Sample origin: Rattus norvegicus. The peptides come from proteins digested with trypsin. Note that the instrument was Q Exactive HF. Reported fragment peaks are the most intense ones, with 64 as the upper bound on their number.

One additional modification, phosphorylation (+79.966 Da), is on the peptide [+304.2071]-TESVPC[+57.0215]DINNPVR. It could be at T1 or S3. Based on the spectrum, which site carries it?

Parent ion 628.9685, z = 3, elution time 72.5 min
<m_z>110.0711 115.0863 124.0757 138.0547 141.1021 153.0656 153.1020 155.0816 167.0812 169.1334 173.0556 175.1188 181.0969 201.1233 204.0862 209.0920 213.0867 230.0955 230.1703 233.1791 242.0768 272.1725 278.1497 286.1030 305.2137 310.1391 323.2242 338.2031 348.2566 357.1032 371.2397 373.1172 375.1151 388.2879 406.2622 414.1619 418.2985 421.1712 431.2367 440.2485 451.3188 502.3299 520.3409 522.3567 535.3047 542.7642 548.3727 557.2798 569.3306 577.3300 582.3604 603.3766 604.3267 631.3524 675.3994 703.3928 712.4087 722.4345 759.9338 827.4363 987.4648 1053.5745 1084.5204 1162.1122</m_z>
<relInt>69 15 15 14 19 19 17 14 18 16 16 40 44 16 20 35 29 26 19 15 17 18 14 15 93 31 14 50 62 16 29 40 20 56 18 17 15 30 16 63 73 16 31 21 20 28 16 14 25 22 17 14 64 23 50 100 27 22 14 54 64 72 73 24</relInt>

The answer is S3, corresponding to [+304.2071]-TES[+79.9663]VPC[+57.0215]DINNPVR. S3 accounts for b1 at 406.2622 and b2 at 535.3047, which T1 cannot do.

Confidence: 99%
Labelled peaks: 703.3928 b4-98, 305.2137 cleaved tag, 1084.5204 y9, 987.4648 y8, 604.3267 b3-98, 827.4363 y7, 373.1172 int(PC[+57.0215]D), 175.1188 y1, 371.2397 y3, 542.7642 y9^2, 712.4087 y6, 535.3047 b2, 406.2622 b1